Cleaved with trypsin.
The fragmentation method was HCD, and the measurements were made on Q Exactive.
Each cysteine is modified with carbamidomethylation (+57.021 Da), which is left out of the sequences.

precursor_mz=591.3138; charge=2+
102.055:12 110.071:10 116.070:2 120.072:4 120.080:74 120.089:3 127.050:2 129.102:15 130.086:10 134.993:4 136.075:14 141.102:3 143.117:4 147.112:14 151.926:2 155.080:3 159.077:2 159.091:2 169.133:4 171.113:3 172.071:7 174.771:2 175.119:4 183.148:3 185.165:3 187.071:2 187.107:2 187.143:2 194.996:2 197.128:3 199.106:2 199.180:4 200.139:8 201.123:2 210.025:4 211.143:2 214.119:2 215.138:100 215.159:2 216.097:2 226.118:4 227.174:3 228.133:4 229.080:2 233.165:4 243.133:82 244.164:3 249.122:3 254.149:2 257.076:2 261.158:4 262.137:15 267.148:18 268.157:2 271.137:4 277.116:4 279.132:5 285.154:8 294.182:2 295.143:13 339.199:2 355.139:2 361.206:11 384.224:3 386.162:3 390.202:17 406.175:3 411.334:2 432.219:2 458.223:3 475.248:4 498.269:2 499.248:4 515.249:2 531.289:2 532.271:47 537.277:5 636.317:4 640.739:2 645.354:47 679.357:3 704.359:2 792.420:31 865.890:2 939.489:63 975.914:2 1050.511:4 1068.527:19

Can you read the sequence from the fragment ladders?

The uncharged mass of the precursor at m/z 591.3138 (2+) is 1180.613 Da.

The y-ion series, read from the C-terminus, with a start of 19.018 (water plus a proton):
y1 147.112: +128.094 = K
y2 262.137: +115.025 = D
y3 361.206: +99.069 = V
y4 475.248: +114.042 = N
y5 532.271: +57.023 = G
y6 645.354: +113.083 = L/I
y7 792.420: +147.066 = F
y8 939.489: +147.069 = F
y9 1068.527: +129.038 = E
From the last y ion to the whole peptide (MH+): 113.09 = L/I

The b ions, taken from the N-terminus, build up from a proton (1.007):
b2 243.133: +242.126 = a gap that could be E + L/I, or K + N
b3 390.202: +147.069 = F

Peptide matched to the spectrum: IEFFLGNVDK, computed mass 1180.613 Da. These steps cannot tell L from I.

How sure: 99%
Ions assigned: 147.112 is y(1)+ +K; 262.137 is y(2)+ +D; 361.206 is y(3)+ +V; 475.248 is y(4)+ +N; 532.271 is y(5)+ +G; 645.354 is y(6)+ +L; 792.420 is y(7)+ +F; 939.489 is y(8)+ +F; 1068.527 is y(9)+ +E; 243.133 is b(2)+ +IE; 390.202 is b(3)+ +F; 129.102 is y(1)-H2O+; 130.086 is y(1)-NH3+; 458.223 is y(4)-NH3+; 515.249 is y(5)-NH3+; 1050.511 is y(9)-H2O+; 215.138 is a(2)+; 143.117 is internal-LG-CO; 171.113 is internal-LG; 172.071 is internal-GN; 214.119 is internal-NV; 233.165 is internal-FL-CO; 249.122 is internal-EF-CO; 261.158 is internal-FL; 267.148 is internal-FF-CO; 271.137 is internal-GNV; 277.116 is internal-EF; 285.154 is internal-LGN; 295.143 is internal-FF; 384.224 is internal-LGNV; 386.162 is internal-GNVD; 432.219 is internal-FLGN; 102.055 is imm E; 120.080 is imm F